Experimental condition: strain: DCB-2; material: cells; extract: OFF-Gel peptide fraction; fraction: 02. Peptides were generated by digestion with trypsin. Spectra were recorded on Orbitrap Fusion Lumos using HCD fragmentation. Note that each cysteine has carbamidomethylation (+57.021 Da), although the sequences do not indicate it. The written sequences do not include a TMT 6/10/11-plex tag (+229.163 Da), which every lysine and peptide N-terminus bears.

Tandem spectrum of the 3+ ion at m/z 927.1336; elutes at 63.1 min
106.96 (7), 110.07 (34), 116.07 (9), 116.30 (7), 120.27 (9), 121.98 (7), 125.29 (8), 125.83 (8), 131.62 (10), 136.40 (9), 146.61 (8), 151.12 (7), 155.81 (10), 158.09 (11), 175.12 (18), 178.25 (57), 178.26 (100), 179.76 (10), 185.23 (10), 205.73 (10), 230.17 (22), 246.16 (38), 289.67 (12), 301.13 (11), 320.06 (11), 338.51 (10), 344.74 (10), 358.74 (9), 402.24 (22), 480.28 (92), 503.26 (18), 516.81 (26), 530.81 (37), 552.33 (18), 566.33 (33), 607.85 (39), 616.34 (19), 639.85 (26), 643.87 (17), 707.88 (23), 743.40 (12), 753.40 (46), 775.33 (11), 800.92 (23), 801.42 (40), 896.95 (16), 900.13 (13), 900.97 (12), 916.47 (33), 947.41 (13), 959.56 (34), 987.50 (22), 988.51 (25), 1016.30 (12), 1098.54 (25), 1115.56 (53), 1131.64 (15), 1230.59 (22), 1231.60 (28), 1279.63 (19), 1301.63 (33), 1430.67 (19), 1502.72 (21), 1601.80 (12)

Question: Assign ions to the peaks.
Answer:
m/z 175.12: y1 +R
m/z 246.16: y2 +A
m/z 503.26: y4 +QE
m/z 616.34: y5 +I
m/z 753.40: y6 +H
m/z 916.47: y7 +Y
m/z 987.50: y8 +A
m/z 1115.56: y9 +Q
m/z 1230.59: y10 +D
m/z 1301.63: y11 +A
m/z 1430.67: y12 +E
m/z 358.74: b2++ +KE
m/z 959.56: b4 +QD
m/z 480.28: b4++
m/z 530.81: b5++ +T
m/z 1131.64: b6 +A
m/z 566.33: b6++
m/z 639.85: b7++ +M[Oxidation]
m/z 896.95: b12++
m/z 158.09: y1-NH3
m/z 1098.54: y9-NH3
m/z 301.13: int. YH
m/z 110.07: imm H
m/z 230.17: whole tag
m/z 988.51: y8 M+1
m/z 1231.60: y10 M+1

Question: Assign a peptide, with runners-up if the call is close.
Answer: KEQDTAM[Oxidation]AEADQAYHIQEAR (99%)

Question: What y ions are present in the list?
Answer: y1, y2, y4, y5, y6, y7, y8, y9, y10, y11 and y12.

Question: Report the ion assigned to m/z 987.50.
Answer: m/z 987.50 corresponds to y8, i.e. the last 8 residues (AYHIQEAR), charge 1+.

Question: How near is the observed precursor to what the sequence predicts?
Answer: Compared with the calculated m/z (927.1289), the error amounts to +5.1 ppm.